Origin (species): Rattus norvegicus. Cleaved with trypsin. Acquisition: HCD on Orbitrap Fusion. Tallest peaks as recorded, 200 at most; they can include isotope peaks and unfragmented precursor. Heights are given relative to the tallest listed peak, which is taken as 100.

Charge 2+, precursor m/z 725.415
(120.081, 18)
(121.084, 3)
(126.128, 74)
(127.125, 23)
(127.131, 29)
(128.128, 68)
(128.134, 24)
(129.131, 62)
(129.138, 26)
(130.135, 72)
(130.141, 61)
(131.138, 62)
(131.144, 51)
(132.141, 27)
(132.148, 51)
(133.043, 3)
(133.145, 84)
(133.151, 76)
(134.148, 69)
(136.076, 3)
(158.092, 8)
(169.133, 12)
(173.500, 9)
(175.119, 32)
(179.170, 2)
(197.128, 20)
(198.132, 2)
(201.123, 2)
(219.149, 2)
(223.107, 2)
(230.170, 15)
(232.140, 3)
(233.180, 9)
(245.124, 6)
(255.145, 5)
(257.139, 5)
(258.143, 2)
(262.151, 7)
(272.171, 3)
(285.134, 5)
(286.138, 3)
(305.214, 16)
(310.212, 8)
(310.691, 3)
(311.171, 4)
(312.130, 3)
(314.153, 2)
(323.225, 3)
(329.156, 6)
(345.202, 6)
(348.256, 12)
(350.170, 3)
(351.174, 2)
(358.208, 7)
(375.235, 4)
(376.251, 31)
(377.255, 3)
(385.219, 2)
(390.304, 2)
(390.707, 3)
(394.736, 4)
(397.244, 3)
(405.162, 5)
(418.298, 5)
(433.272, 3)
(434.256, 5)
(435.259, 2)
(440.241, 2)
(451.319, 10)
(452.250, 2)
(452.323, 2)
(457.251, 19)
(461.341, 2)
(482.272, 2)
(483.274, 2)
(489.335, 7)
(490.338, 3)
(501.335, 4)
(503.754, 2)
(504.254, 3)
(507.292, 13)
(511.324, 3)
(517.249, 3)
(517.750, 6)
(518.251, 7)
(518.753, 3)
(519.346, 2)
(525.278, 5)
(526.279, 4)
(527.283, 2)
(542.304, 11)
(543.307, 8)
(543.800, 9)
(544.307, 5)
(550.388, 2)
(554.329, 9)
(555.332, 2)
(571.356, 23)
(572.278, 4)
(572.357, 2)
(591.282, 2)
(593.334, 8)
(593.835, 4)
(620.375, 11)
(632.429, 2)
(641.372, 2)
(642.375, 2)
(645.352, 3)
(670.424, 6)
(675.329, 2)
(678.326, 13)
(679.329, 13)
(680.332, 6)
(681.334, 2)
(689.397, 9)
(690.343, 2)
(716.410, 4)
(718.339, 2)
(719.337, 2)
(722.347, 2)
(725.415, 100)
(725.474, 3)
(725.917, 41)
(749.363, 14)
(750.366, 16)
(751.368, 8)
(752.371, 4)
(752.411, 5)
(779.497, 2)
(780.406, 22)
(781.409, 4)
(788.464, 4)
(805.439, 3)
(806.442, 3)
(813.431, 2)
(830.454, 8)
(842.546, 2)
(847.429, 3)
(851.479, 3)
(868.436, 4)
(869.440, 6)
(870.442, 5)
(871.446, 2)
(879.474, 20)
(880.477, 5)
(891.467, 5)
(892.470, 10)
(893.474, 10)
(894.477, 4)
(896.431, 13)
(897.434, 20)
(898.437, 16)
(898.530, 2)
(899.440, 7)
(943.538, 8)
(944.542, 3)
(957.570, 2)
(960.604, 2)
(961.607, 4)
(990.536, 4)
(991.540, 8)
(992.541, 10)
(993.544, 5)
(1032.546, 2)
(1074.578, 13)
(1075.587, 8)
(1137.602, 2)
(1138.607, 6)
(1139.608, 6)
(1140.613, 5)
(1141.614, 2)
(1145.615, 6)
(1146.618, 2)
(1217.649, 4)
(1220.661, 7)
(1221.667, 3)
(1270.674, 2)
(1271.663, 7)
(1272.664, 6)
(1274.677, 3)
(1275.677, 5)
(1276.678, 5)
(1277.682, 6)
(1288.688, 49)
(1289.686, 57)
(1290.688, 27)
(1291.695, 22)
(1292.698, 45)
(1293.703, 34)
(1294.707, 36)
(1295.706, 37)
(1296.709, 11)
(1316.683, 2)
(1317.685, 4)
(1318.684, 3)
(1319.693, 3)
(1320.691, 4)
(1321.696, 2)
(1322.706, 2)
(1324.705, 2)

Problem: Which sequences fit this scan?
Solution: [TMTpro]-AMLC[Carbamidomethyl]VPVISR
Estimated confidence: 99%
Lower-ranked matches: nothing close

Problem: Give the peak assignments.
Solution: 725.415 is prec 2+, 133.145 is reporter ion, 133.151 is reporter ion, 126.128 is reporter ion, 130.135 is reporter ion, 134.148 is reporter ion, 128.128 is reporter ion, 131.138 is reporter ion, 129.131 is reporter ion, 130.141 is reporter ion, 131.144 is reporter ion, 132.148 is reporter ion, 725.917 is prec 2+ isotope, 175.119 is y1, 376.251 is b1, 127.131 is reporter ion, 132.141 is reporter ion, 129.138 is reporter ion, 128.134 is reporter ion, 127.125 is reporter ion, 571.356 is y5, 780.406 is b4, 879.474 is b5, 305.214 is intact tag, 507.292 is b2, 1074.578 is y9, 348.256 is a1, 620.375 is b3, 554.329 is y5-NH3, 1075.587 is y9 isotope, 943.538 is y8, 830.454 is y7, 310.212 is int PVI, 158.092 is y1-NH3, 262.151 is y2, 358.208 is y3-NH3, 245.124 is y2-NH3, 670.424 is y6, 880.477 is b5 isotope, 752.411 is a4, 405.162 is int MLC[Carbamidomethyl], 716.410 is prec-H2O 2+, 781.409 is b4 isotope, 375.235 is y3, 377.255 is b1 isotope, 944.542 is y8 isotope, 397.244 is int PVIS, 133.043 is immonium C(cam), 851.479 is a5, 555.332 is y5-NH3 isotope, 813.431 is y7-NH3, 572.357 is y5 isotope
Probably mixed in: [TMTpro]-EEDAFHFVSYVPVNGR (3+, m/z 724.03): 232.140 is y2, 542.304 is y5, 641.372 is y6, 678.326 is b3, 749.363 is b4, 891.467 is y8, 896.431 is b5, 990.536 is y9, 1137.602 is y10